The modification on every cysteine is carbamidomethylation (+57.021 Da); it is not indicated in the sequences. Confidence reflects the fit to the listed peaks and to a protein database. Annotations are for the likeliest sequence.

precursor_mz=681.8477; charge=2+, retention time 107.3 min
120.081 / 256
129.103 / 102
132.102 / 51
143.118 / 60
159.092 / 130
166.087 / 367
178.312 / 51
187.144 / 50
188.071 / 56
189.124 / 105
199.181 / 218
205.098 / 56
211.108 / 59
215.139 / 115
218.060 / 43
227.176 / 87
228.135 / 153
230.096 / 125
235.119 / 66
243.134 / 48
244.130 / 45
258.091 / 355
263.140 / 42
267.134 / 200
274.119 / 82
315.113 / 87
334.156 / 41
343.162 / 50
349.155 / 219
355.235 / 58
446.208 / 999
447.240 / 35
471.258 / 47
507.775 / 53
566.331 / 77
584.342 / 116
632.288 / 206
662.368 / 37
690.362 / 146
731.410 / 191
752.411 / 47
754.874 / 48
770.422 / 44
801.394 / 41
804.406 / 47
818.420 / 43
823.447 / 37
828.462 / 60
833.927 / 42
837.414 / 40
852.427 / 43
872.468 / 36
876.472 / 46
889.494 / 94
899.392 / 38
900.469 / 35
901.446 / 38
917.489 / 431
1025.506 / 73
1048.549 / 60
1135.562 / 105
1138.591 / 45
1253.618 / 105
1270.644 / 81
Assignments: 132.10 y1 +L | 189.12 y2 +G | 349.16 y3 +C | 446.21 y4 +P | 632.29 y5 +W | 1135.56 y9 | 228.14 b2 +VQ | 343.16 b3 +D | 471.26 b4 +K | 584.34 b5 +I | 731.41 b6 +F | 917.49 b7 +W | 507.78 b8^2 +P | 211.11 b2-NH3 | 566.33 b5-H2O | 900.47 b7-NH3 | 889.49 a7 | 218.06 internal CG | 230.10 internal PC-CO | 244.13 internal DK | 258.09 internal PC | 315.11 internal PCG | 334.16 internal FW | 447.24 internal IFW | 120.08 immonium F | 159.09 immonium W
Peptide: VQDKIFWPCGL, 99%
PTMs: only the fixed ones | Theoretical neutral mass: 1361.6802 Da | Error: +0.5 ppm | Share of listed intensity explained: 59% | Cleavages seen: 9 of 10 | Order not shown by the fragments: V1-Q2

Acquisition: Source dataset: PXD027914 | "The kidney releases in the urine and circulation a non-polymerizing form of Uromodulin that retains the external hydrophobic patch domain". In terms of species, the sample is from Homo sapiens. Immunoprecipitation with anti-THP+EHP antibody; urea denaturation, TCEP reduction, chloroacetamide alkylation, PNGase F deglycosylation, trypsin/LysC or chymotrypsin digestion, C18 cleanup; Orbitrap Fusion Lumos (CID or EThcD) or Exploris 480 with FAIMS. Experimental condition: method: Orbitrap Fusion Lumos, chymotrypsin digest, EThcD. The protease used was chymotrypsin. Fragmented using HCD.